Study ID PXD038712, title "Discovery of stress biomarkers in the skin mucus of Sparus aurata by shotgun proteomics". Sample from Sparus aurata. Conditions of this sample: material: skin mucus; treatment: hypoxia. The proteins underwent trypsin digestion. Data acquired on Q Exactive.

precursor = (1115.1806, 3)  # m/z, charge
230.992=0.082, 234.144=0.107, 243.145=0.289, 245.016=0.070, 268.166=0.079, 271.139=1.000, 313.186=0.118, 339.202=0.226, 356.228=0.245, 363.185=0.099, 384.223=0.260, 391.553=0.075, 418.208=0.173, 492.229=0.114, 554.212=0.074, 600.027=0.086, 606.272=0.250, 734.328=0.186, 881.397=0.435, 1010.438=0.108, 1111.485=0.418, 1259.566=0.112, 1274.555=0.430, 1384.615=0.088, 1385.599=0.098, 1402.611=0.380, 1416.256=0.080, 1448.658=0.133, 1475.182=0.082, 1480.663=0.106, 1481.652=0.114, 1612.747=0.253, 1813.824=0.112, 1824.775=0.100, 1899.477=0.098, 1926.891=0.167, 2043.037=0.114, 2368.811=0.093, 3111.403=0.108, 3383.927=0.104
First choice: GAAAIFMM[Oxidation]QLDDHLGGSPIQYTEFQNEESK
Conf.: 50%
Other possibilities: GAAAIFM[Oxidation]MQLDDHLGGSPIQYTEFQNEESK (45%)
Neutral mass: 3342.520 Da
Interpreted peaks, taking the likeliest candidate:
mz,ion
234.144,y2
363.185,y3
492.229,y4
606.272,y5
734.328,y6
881.397,y7
1010.438,y8
1111.485,y9
1274.555,y10
1402.611,y11
1612.747,y13
1813.824,y16
1926.891,y17
1480.663,y25++
271.139,b4
384.223,b5
1384.615,y11-H2O
1385.599,y11-NH3
1259.566,y22-NH3++
1448.658,y25-CH4SO++
243.145,a4
356.228,a5
339.202,internal-PIQ
554.212,internal-FMM[Oxidation]Q